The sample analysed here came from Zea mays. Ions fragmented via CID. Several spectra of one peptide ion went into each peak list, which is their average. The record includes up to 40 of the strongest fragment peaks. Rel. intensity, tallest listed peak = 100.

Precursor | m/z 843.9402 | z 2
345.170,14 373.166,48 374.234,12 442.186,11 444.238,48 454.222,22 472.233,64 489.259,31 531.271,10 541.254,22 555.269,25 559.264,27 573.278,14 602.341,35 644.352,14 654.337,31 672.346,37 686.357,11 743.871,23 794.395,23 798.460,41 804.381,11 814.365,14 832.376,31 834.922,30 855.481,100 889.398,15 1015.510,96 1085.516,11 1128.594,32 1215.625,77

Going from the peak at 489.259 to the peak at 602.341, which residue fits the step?
The peaks are 113.082 apart, matching leucine or isoleucine (L/I) with residue mass 113.084.

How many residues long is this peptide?
Residues: 16.

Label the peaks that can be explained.
y(3) = 374.234, y(4) = 489.259, y(5) = 602.341, y(7) = 798.460, y(8) = 855.481, y(9) = 1015.510, y(10) = 1128.594, y(11) = 1215.625, y(13)++ = 686.357, y(14)++ = 743.871, y(15)++ = 794.395, b(4) = 373.166, b(5) = 472.233, b(6) = 559.264, b(7) = 672.346, b(8) = 832.376, b(9) = 889.398, b(11) = 1085.516, b(5)-H2O = 454.222, b(6)-H2O = 541.254, b(7)-H2O = 654.337, b(8)-H2O = 814.365, a(4) = 345.170, a(5) = 444.238, a(6) = 531.271, a(7) = 644.352, a(8) = 804.381, p-H2O++ = 834.922

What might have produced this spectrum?
VTDGVSLC(cam)GPVLDQVK
Probability correct: 99%

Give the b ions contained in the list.
b4, b5, b6, b7, b8, b9 and b11.

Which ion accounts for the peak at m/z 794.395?
The peak at m/z 794.395 is assigned to y(15)++, which represents the last 15 residues (TDGVSLCGPVLDQVK), charge 2+.

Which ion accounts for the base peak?
m/z 855.481: y(8), the last 8 residues (GPVLDQVK), charge 1+.

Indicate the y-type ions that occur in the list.
y3, y4, y5, y7, y8, y9, y10, y11, y13, y14 and y15.